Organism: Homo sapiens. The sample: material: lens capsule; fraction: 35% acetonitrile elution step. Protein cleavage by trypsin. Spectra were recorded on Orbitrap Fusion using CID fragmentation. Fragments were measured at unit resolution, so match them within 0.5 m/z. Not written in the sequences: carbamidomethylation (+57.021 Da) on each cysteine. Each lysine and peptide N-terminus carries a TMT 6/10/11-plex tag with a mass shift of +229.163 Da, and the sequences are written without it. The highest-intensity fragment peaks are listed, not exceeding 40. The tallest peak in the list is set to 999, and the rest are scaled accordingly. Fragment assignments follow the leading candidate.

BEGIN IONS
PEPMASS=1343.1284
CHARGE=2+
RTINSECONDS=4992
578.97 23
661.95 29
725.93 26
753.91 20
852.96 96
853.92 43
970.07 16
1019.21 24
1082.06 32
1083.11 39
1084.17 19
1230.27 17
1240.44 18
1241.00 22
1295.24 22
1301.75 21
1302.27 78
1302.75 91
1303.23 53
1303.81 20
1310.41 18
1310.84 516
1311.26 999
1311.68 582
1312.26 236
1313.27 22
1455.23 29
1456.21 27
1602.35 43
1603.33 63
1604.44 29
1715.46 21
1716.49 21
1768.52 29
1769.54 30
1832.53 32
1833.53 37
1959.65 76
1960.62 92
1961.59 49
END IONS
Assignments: 578.97 b3; 725.93 b4; 753.91 y6; 852.96 y7; 853.92 y7 13C; 970.07 b6; 1082.06 y9; 1083.11 b7; 1084.17 b7 13C; 1230.27 b8; 1295.24 y11; 1455.23 y12; 1456.21 y12 13C; 1602.35 y13; 1603.33 b11; 1604.44 b11 13C; 1715.46 y14; 1716.49 y14 13C; 1832.53 b13; 1833.53 b13 13C; 1959.65 y16; 1960.62 y16 13C
Match: FTTM(+15.99)PFLFCNVNDVCNFASR
Conf.: probable
Next best: none close
Mods: oxidation on M4
Mass error: +1.3 ppm
Intensity explained: 22%
Backbone bonds with an ion: 9 of 19
Protein: Collagen alpha-3(IV) chain (COL4A3, Q01955)
Residues: 1497-1516
Organism: Homo sapiens
Precursor neutral mass: 2684.242 Da
Order not shown by the fragments: F1-T3, P5-F6, N10-V11, N12-D13, C15-R20